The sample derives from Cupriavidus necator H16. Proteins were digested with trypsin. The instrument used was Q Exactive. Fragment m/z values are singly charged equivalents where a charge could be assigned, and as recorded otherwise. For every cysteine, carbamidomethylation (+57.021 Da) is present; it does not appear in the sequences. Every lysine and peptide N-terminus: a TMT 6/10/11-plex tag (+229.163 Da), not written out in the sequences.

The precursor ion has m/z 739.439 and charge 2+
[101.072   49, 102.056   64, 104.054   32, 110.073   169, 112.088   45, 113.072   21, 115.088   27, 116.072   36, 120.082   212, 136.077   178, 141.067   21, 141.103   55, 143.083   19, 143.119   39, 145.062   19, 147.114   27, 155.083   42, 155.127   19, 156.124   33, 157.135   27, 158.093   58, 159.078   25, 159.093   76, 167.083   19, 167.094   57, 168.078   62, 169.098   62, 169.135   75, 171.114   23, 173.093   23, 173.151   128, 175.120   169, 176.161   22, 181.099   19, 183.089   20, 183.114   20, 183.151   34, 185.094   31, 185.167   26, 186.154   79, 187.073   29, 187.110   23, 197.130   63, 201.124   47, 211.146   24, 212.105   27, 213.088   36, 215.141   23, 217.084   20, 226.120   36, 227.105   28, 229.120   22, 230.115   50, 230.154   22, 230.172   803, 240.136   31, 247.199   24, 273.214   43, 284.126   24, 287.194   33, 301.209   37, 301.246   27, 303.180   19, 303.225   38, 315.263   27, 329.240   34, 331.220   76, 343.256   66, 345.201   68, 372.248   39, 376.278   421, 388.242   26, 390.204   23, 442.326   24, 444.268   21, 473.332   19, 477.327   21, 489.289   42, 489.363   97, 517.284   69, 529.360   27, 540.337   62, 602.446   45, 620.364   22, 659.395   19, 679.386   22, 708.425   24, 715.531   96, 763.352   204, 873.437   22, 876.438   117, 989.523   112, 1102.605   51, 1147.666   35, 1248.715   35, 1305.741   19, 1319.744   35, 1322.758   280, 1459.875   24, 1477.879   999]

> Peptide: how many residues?
Residue count: 9.

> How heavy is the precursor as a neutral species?
Neutral mass = 2 × (m/z − 1.00728) = 1476.863 Da.

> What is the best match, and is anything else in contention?
1. TGEMDLLLK - near certain, 99%

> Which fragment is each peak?
102.056 = immonium E, 104.054 = immonium M, 230.172 = whole tag, 303.225 = a1, 331.220 = b1, 376.278 = y1, 388.242 = b2, 489.289 = a3, 489.363 = y2, 517.284 = b3, 602.446 = y3, 715.531 = y4, 763.352 = b5, 876.438 = b6, 989.523 = b7, 1102.605 = b8, 1147.666 = y8, 1477.879 = prec

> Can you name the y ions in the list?
y1, y2, y3, y4 and y8.

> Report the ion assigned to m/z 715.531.
m/z 715.531 corresponds to y4, i.e. the last 4 residues (LLLK), charge 1+.

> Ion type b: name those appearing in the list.
b1, b2, b3, b5, b6, b7 and b8.